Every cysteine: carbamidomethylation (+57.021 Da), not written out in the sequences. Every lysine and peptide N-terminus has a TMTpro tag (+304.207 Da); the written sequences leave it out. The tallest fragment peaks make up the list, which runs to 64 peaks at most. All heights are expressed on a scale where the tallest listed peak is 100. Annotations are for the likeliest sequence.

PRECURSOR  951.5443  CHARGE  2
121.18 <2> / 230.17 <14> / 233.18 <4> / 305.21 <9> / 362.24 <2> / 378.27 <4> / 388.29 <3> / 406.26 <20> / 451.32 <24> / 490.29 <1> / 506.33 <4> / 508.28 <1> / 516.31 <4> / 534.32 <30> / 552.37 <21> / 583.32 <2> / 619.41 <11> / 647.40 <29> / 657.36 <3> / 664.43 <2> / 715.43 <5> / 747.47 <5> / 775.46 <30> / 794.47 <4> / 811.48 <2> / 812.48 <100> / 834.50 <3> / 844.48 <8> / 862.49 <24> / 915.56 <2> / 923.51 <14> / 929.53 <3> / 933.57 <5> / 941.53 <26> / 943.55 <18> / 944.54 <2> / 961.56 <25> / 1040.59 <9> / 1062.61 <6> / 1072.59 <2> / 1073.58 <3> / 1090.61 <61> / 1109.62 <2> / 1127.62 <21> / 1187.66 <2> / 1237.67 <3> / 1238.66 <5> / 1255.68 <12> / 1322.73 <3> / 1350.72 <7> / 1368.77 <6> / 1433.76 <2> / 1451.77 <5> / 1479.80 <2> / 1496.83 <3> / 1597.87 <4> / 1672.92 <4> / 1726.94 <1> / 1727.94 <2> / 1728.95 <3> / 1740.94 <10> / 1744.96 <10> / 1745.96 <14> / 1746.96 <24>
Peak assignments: y1 +K 451.32 | y2 +T 552.37 | y3 +Y 715.43 | y4 +P 812.48 | y5 +E 941.53 | y6 +V 1040.59 | y7 +S 1127.62 | y8 +Q 1255.68 | y9 +I 1368.77 | y10 +Q 1496.83 | b1 +T 406.26 | b2 +Q 534.32 | b3 +I 647.40 | b4 +Q 775.46 | b5 +S 862.49 | b6 +V 961.56 | b7 +E 1090.61 | b8 +P 1187.66 | b9 +Y 1350.72 | b10 +T 1451.77 | y4-H2O 794.47 | y5-H2O 923.51 | y7-H2O 1109.62 | y8-H2O 1237.67 | y8-NH3 1238.66 | y10-NH3 1479.80 | b2-H2O 516.31 | b5-H2O 844.48 | b6-H2O 943.55 | b6-NH3 944.54 | b7-H2O 1072.59 | b7-NH3 1073.58 | b10-H2O 1433.76 | a1 378.27 | a2 506.33 | a3 619.41 | a4 747.47 | a5 834.50 | a6 933.57 | a7 1062.61 | a9 1322.73 | intact tag 305.21
Hits:
  TQIQSVEPYTK: firm, 99%
Modifications: only the fixed ones | Chemical formula: C73[13C]14H142N16[15N]4O26 | Monoisotopic mass: 1901.0755 Da | Bonds covered: 10 of 10 | Protein match: Signal transducer and activator of transcription 3 (STAT3, P40763) | Protein's organism: Homo sapiens | Observed mass: 1901.074 Da | Order not fixed by the main ion series: none

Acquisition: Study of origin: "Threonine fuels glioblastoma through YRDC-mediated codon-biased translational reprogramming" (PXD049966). Source organism: Homo sapiens. Recorded for this sample: strain: GSC456; material: glioblastoma stem cells; health: glioblastoma; fraction: 04. Peptides were generated by digestion with trypsin. Instrument = Orbitrap Fusion Lumos; fragmentation = HCD.